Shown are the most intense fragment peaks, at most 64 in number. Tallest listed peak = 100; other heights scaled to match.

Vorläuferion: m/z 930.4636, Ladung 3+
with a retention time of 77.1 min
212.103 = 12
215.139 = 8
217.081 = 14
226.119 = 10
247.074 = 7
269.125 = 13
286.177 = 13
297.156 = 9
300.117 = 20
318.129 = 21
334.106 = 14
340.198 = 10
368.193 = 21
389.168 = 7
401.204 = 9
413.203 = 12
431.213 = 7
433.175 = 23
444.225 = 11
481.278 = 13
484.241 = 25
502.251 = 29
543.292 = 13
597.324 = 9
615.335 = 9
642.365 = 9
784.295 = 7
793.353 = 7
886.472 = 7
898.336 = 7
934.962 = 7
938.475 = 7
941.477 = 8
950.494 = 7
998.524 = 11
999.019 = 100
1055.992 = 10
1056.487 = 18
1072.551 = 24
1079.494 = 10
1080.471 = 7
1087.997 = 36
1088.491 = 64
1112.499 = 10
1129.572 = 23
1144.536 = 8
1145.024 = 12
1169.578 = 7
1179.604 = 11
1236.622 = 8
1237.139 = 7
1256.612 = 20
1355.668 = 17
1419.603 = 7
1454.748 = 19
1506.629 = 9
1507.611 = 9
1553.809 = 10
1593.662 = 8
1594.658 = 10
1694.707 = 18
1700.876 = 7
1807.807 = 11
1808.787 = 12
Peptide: VSMDVNFPGAAFVVVSCKESQSGFRK
Match confidence: 0.99
Modified residues: none
Monoisotopic mass: 2788.3677 Da
Precursor error: +0.5 ppm
Matched intensity: 39%
Bond coverage: 14 of 25
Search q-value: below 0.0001
Taxon: Mus musculus
Observed mass: 2788.369 Da
Stretches of unproven order: V1-M3, G9-A10, C17-K18, E19-K26
Peak labels: internal PGA 226.119, internal VVS 286.177, internal PGAA 297.156, internal SMD 334.106, b_4 433.175, internal PGAAF 444.225, internal PGAAFV 543.292, b_7 793.353, y_16++ 886.472, y_8 938.475, y_18-H2O++ 941.477, y_18++ 950.494, y_19++ 999.019, y_20++ 1072.551, y_21++ 1129.572, y_10 1169.578, y_23++ 1236.622, y_11 1256.612, y_12 1355.668, y_13 1454.748, y_14 1553.809, y_15 1700.876

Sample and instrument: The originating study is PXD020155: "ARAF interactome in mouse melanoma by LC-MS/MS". Taxon: Mus musculus. The proteins underwent trypsin digestion. Measured on Q Exactive HF-X (HCD).